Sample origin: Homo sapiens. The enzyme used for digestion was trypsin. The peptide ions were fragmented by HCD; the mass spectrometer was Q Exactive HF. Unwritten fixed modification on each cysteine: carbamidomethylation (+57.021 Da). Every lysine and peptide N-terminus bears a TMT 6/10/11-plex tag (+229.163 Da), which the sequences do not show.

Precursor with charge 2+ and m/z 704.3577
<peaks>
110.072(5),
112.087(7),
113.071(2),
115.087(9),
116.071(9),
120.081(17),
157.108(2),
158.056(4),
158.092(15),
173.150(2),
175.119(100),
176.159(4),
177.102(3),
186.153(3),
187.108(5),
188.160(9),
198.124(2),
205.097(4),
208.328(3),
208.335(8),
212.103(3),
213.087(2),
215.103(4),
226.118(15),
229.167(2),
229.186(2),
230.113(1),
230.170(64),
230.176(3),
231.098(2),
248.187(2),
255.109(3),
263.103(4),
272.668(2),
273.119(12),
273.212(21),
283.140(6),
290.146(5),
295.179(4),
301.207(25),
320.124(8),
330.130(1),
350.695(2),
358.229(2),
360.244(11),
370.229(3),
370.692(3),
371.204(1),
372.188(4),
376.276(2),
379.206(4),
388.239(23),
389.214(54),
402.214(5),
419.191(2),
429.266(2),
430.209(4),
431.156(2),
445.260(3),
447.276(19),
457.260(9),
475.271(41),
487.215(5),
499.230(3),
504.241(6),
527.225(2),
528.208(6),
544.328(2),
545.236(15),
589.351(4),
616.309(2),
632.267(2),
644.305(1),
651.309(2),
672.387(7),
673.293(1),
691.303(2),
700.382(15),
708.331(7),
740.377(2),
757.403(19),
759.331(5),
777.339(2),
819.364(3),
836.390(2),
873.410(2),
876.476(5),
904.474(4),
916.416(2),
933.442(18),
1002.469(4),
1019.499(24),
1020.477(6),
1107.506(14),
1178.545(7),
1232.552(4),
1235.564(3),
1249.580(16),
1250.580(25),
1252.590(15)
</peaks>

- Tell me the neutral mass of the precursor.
  Multiplying (m/z − 1.00728) by 2 gives a neutral mass of 1406.701 Da.

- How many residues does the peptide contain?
  11 amino acid residues.

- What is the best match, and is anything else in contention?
  ASSPQGFDVDR
Certainty: 99%

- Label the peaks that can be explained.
  112.09 = imm. R-NH3; 120.08 = imm. F; 157.11 = y_1-H2O; 158.09 = y_1-NH3; 175.12 = y_1; 177.10 = int. GF-CO; 187.11 = int. DV-CO; 198.12 = int. PQ-CO; 205.10 = int. GF; 215.10 = int. DV; 226.12 = int. PQ; 230.17 = cleaved tag; 263.10 = int. FD; 273.12 = y_2-NH3; 273.21 = a_1; 283.14 = int. PQG; 290.15 = y_2; 301.21 = b_1; 320.12 = int. GFD; 330.13 = int. DVD; 360.24 = a_2; 370.23 = b_2-H2O; 371.20 = y_3-H2O; 372.19 = y_3-NH3; 388.24 = b_2; 389.21 = y_3; 419.19 = int. GFDV; 430.21 = int. PQGF; 447.28 = a_3; 457.26 = b_3-H2O; 475.27 = b_3; 487.22 = y_4-NH3; 504.24 = y_4; 545.24 = int. PQGFD; 644.31 = int. PQGFDV; 651.31 = y_5; 672.39 = a_5; 691.30 = y_6-NH3; 700.38 = b_5; 708.33 = y_6; 740.38 = b_6-NH3; 757.40 = b_6; 819.36 = y_7-NH3; 836.39 = y_7; 876.48 = a_7; 904.47 = b_7; 916.42 = y_8-NH3; 933.44 = y_8; 1002.47 = b_8-NH3; 1019.50 = b_8; 1020.48 = y_9; 1107.51 = y_10